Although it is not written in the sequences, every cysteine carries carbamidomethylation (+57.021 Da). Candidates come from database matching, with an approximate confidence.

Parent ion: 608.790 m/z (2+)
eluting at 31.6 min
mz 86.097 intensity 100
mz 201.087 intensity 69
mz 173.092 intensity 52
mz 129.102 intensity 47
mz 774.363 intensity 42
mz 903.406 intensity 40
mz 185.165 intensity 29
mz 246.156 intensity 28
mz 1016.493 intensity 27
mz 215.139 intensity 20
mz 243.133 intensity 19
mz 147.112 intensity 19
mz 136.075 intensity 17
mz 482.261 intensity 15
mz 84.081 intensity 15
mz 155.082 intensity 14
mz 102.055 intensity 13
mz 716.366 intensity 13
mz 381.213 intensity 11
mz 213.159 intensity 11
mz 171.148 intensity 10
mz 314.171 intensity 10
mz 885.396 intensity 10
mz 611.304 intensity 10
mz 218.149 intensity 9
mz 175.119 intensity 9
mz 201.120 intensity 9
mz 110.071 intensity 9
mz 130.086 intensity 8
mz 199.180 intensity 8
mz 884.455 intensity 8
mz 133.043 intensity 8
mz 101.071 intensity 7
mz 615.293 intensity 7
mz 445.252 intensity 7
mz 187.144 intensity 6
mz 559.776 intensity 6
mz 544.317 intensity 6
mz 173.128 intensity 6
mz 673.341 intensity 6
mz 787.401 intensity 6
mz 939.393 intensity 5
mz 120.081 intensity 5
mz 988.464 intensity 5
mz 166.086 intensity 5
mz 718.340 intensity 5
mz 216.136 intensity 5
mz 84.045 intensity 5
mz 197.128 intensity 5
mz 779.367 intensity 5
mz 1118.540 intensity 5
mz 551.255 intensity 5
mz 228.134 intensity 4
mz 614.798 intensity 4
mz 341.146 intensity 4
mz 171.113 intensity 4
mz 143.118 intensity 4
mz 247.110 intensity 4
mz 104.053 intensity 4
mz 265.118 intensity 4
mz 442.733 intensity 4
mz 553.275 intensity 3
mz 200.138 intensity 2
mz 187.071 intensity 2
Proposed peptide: AEIEYETYAK
Confidence: near certain
Intensity explained: 66%
Backbone bonds with an ion: 8 of 9
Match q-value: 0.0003
Fragment ions: immonium E-H2O 84.045, immonium K-NH3 84.081, immonium L/I 86.097, immonium E 102.055, y1-H2O 129.102, y1-NH3 130.086, immonium Y 136.075, y1 147.112, a2 173.092, y2-H2O 200.138, b2 201.087, int EI-CO 215.139, y2 218.149, int EI 243.133, int TY-H2O 247.110, int TY 265.118, b3 314.171, y3 381.213, y4 482.261, y5 611.304, y6 774.363, y7-H2O 885.396, y7 903.406, y8 1016.493

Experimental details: Peptides were generated by digestion with trypsin.